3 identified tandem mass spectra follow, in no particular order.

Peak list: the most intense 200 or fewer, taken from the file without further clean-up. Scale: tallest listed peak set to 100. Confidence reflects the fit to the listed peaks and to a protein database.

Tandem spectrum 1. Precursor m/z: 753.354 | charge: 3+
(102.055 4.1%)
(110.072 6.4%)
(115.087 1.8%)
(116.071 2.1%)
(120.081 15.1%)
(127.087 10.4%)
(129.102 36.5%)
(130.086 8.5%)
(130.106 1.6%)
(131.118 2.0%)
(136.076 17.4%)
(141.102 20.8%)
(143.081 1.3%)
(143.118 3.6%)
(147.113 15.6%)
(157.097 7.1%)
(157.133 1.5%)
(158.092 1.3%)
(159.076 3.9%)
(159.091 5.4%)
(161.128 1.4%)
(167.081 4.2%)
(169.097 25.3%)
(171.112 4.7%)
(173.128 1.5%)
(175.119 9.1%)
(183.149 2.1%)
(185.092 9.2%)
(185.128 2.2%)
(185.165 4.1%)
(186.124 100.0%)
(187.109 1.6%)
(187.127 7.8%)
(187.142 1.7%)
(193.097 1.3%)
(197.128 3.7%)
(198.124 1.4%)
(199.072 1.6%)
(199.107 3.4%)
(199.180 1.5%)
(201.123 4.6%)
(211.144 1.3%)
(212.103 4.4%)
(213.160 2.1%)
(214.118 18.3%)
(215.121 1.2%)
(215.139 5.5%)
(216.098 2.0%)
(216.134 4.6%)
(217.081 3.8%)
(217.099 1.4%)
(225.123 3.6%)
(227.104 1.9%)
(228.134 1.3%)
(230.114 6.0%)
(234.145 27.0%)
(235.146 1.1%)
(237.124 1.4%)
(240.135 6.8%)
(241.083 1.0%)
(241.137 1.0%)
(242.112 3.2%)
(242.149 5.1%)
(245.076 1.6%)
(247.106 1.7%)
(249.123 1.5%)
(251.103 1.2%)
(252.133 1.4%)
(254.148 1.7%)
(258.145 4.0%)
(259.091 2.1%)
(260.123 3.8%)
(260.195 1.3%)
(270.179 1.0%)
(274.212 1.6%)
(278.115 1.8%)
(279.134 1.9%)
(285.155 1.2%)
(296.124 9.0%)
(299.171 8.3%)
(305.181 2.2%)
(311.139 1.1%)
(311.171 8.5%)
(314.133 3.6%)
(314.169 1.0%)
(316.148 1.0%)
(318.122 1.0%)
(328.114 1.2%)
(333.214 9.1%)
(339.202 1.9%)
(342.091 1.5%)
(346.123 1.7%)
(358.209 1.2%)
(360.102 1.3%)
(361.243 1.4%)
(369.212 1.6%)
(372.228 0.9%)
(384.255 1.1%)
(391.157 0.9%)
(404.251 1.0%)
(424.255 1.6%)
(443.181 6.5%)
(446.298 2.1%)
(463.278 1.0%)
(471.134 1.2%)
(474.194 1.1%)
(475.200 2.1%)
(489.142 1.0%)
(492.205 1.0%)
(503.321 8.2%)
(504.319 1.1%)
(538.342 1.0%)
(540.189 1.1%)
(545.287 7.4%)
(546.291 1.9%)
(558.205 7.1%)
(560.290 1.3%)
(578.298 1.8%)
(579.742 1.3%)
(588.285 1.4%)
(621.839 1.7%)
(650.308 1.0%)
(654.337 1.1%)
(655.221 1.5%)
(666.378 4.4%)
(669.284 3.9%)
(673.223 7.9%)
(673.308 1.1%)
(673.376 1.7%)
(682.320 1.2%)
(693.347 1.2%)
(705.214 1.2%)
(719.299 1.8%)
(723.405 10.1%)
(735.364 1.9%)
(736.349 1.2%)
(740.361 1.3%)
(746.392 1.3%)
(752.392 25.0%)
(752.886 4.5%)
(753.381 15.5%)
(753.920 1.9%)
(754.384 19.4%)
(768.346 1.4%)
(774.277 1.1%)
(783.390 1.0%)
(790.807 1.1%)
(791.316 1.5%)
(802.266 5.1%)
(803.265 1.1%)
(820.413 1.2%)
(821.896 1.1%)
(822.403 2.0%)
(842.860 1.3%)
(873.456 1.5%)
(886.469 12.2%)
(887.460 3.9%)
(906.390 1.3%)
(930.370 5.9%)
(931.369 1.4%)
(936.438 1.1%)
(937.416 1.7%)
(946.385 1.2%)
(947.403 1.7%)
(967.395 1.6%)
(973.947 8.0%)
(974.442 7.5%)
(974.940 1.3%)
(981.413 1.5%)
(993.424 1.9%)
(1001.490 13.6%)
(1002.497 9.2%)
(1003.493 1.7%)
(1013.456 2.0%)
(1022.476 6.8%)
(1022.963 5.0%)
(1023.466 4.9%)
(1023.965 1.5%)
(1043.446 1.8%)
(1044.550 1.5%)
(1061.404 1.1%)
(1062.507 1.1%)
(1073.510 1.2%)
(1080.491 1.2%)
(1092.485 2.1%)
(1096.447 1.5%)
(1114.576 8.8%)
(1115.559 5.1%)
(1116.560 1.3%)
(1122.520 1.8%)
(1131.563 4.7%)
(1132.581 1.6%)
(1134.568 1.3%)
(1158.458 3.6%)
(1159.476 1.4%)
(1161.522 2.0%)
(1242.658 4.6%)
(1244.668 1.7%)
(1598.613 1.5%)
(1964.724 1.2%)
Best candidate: NVPSEEDDEKIDYGYGLVSK via the M+1 peak
Estimated probability: 99%
Calculated mass: 2256.0434 Da
Matched intensity: 56%
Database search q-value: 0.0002
Explained peaks:
y(1): 147.113
y(2): 234.145
y(3): 333.214
y(4): 446.298
y(5): 503.321
y(6): 666.378
y(7): 723.405
y(8): 886.469
y(9): 1001.490
y(10): 1114.576
y(11): 1242.658
y(11)++: 621.839
y(17)++: 973.947
y(18)++: 1022.476
b(2): 214.118
b(3): 311.171
b(16)++: 906.390
y(1)-H2O: 129.102
y(1)-NH3: 130.086
y(2)-H2O: 216.134
y(4)-NH3++: 215.139
y(13)-NH3++: 735.364
y(18)-H2O++: 1013.456
a(2): 186.124
int. GL-CO: 143.118
int. PS-CO: 157.097
int. PS-H2O: 167.081
int. VS-H2O: 169.097
int. GL: 171.112
int. PS: 185.092
int. LV-CO: 185.165
int. VS: 187.109
int. VP: 197.128
int. SE-H2O: 199.072
int. LV: 213.160
int. SE: 217.081
int. EK-H2O: 240.135
int. EE-H2O: 241.083
int. ED: 245.076
int. EK: 258.145
int. EE: 259.091
int. GLV: 270.179
int. GYG: 278.115
int. PSE-H2O: 296.124
int. PSE: 314.133
int. SEE-H2O: 328.114
int. EDD-H2O: 342.091
int. SEE: 346.123
int. EDD: 360.102
int. PSEE: 443.181
int. PSEED: 558.205
imm E: 102.055
imm Y: 136.076
y(1)-H2O M+1: 130.106
a(2) M+1: 187.127
b(2) M+1: 215.121
y(2) M+1: 235.146
int. EK-H2O M+1: 241.137
y(17)++ M+1: 974.442
y(17)++ M+2: 974.940
y(9) M+1: 1002.497
y(9) M+2: 1003.493

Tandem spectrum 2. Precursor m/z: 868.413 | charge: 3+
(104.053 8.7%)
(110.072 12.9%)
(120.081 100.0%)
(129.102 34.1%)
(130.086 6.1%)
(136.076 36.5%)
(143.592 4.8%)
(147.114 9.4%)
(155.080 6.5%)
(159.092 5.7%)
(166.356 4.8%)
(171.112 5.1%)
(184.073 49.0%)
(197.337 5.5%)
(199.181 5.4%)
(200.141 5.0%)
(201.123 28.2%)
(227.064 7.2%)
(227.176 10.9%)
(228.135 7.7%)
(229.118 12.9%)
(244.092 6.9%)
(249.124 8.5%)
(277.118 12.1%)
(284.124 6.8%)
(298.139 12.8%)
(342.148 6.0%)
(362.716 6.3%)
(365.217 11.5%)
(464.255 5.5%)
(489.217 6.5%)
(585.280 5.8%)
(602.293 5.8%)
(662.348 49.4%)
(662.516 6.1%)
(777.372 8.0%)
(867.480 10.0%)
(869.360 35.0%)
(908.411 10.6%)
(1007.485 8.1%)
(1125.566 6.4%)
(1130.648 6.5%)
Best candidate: EVMFLNEVEDIFEVMDPAEFAK via the M+1 peak
Estimated probability: 85%
Calculated mass: 2601.2019 Da
Matched intensity: 60%
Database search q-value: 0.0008
Explained peaks:
y(1): 147.114
y(3): 365.217
y(6): 662.348
y(7): 777.372
y(8): 908.411
y(9): 1007.485
b(2): 229.118
y(1)-H2O: 129.102
y(1)-NH3: 130.086
b(3)-H2O: 342.148
b(4)-H2O: 489.217
b(5)-H2O: 602.293
a(2): 201.123
int. LN: 228.135
int. NE: 244.092
int. FE-CO: 249.124
int. FE: 277.118
int. DPA: 284.124
int. PAE: 298.139
imm M: 104.053
imm F: 120.081

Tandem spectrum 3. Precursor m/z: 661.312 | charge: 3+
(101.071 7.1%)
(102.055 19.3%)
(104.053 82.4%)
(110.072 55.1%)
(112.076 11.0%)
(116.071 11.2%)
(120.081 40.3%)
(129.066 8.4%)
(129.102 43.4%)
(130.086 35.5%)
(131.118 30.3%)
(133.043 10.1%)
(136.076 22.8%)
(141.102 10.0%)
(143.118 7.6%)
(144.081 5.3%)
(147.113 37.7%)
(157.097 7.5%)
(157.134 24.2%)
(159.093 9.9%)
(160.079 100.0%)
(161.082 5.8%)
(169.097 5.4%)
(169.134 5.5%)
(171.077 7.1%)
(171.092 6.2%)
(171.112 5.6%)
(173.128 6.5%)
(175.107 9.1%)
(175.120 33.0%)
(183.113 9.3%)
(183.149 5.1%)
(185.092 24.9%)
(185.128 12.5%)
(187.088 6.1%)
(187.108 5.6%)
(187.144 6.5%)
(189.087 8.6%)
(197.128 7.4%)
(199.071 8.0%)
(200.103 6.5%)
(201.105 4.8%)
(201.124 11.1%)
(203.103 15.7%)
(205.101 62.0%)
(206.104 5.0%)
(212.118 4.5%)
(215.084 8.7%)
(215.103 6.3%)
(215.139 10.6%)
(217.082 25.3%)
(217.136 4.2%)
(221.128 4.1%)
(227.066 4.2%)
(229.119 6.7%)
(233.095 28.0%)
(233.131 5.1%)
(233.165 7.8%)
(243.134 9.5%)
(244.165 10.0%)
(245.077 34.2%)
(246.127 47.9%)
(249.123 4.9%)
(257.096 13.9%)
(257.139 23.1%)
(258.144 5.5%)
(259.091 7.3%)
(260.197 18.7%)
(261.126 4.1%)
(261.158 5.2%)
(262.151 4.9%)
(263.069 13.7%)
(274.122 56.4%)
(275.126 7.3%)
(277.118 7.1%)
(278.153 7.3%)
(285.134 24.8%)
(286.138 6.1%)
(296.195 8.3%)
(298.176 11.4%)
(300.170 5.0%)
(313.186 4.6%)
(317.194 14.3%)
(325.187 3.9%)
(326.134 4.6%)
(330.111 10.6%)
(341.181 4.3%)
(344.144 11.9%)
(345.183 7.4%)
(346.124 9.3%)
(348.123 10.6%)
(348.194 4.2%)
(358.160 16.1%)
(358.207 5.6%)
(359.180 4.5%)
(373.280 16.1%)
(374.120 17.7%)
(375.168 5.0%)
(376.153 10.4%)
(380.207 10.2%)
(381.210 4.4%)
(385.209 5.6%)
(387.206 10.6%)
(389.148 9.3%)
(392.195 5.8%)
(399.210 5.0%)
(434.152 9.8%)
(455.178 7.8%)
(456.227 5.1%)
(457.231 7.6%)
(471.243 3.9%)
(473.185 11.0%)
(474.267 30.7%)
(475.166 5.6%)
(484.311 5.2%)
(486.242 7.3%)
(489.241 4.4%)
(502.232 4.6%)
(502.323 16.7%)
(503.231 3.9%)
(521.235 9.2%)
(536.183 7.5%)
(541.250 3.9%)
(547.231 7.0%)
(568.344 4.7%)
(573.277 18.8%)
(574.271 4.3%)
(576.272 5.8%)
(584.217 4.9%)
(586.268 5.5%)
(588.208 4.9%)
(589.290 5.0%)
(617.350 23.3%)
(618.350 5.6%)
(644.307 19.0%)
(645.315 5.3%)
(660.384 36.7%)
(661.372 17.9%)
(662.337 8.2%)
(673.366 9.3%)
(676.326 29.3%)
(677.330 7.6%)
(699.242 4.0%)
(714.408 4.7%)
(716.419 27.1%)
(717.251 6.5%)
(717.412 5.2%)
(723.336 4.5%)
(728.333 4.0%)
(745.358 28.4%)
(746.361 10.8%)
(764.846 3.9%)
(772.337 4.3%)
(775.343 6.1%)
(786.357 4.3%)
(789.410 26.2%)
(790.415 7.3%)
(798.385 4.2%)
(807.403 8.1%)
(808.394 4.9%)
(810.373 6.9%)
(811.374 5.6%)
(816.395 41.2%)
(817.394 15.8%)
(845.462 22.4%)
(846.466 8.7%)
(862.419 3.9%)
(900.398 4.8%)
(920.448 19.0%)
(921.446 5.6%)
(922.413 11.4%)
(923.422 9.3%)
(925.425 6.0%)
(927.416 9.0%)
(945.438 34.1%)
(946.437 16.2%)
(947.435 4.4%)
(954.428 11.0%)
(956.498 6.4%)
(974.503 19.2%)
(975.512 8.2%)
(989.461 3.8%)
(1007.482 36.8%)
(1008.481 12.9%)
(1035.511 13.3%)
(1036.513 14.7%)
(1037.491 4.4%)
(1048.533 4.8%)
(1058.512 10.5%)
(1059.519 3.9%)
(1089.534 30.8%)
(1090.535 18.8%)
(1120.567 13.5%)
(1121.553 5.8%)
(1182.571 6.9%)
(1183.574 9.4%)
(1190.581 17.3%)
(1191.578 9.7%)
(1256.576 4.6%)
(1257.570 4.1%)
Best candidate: IC[+57.0215]LC[+57.0215]IDM[+15.9949]IEATASSHSR via the M+2 peak
Estimated probability: 99%
Calculated mass: 1978.8911 Da
Matched intensity: 24%
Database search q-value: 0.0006
Explained peaks:
y(1): 175.120
y(2): 262.151
y(3): 399.210
y(4): 486.242
y(5): 573.277
y(6): 644.307
y(7): 745.358
y(8): 816.395
y(9): 945.438
b(2): 274.122
b(3): 387.206
b(4): 547.231
b(6): 775.343
y(7)-NH3: 728.333
y(8)-H2O: 798.385
a(2): 246.127
int. IDM[+15.9949]: 376.153
int. C[+57.0215]ID: 389.148
int. C[+57.0215]LC[+57.0215]: 434.152
int. IDM[+15.9949]I: 489.241
int. LC[+57.0215]ID: 502.232
int. C[+57.0215]IDM[+15.9949]: 536.183
imm E: 102.055
imm M: 104.053
imm H: 110.072
imm C(cam): 133.043
b(2) M+1: 275.126
int. LC[+57.0215]ID M+1: 503.231
y(6) M+1: 645.315
y(7) M+1: 746.361
y(8) M+1: 817.394
y(9) M+1: 946.437
y(9) M+2: 947.435

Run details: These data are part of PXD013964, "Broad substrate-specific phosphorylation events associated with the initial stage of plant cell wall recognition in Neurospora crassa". The origin of the sample is Neurospora crassa. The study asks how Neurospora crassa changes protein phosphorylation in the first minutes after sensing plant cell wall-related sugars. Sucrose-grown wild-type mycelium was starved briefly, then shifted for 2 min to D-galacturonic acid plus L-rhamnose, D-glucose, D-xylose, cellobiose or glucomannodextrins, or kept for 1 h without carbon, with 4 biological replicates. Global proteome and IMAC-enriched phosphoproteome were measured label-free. Recorded for this sample: strain: FGSC 2489; genotype: wild type; medium: Vogel's salts, pre-grown on 2% sucrose; treatment: glucomannodextrins; dose: 2 mM; time: 2 minute. The proteins were cleaved with trypsin. MS/MS acquired on Q Exactive.